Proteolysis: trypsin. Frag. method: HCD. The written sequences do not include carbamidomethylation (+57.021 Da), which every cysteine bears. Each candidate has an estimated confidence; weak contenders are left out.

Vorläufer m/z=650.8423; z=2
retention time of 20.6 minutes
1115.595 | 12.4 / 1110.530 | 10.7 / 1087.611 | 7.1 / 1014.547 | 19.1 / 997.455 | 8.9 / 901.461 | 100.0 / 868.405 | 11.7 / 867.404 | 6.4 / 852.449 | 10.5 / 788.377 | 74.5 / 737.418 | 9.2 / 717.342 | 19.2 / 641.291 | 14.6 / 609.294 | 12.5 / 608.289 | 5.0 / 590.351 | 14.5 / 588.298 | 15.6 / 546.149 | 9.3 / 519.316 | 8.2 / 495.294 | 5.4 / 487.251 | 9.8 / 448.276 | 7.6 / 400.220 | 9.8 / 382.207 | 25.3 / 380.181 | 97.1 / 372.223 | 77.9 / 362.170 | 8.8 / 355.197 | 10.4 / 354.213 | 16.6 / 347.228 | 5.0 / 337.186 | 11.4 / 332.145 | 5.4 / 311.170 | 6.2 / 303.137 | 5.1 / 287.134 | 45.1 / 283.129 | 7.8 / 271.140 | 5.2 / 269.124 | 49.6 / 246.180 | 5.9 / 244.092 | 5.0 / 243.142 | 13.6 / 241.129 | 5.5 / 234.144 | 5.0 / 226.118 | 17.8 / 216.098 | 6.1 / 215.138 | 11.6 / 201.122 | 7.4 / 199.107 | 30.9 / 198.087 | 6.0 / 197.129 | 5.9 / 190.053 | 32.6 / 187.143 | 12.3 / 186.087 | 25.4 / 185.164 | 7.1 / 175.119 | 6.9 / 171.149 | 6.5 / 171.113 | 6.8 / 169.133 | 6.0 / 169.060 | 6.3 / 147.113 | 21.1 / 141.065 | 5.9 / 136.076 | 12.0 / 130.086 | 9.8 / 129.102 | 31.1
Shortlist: {"ANTIIAETDPQK": 0.99}
Modified residues: none
Elemental formula: C55H93N15O21
Calculated monoisotopic mass: 1299.6670 Da
Intensity explained: 59%
Cleavages seen: 9 of 11
Residues the ladder does not order: A1-N2, P10-Q11
Fragment assignments:
* 129.102 = y1-H2O
* 130.086 = y1-NH3
* 147.113 = y1
* 169.060 = b2-NH3
* 186.087 = b2
* 187.143 = int. TI-CO
* 197.129 = int. TI-H2O
* 198.087 = int. NT-H2O
* 215.138 = int. TI
* 216.098 = int. NT
* 226.118 = int. PQ
* 269.124 = b3-H2O
* 287.134 = b3
* 354.213 = y3-H2O
* 355.197 = y3-NH3
* 372.223 = y3
* 382.207 = b4-H2O
* 400.220 = b4
* 487.251 = y4
* 495.294 = b5-H2O
* 588.298 = y5
* 717.342 = y6
* 788.377 = y7
* 901.461 = y8
* 1014.547 = y9
* 1115.595 = y10